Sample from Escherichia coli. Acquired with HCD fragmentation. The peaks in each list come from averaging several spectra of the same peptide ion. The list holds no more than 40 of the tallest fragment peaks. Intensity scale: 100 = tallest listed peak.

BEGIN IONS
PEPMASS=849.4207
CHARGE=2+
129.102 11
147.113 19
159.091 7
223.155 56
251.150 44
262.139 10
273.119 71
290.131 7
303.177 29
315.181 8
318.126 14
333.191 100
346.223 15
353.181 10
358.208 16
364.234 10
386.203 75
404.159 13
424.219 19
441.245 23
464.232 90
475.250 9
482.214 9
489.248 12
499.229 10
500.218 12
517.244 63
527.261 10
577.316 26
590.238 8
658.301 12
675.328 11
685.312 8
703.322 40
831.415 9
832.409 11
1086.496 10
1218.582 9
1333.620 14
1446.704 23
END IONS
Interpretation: HIIN(deam)N(deam)TQDSVVNVDK
Posterior probability: 80%
Marked peaks: 129.102 [y1-H2O] | 147.113 [y1] | 223.155 [a2] | 251.150 [b2] | 262.139 [y2] | 346.223 [b3-H2O] | 364.234 [b3] | 475.250 [y4]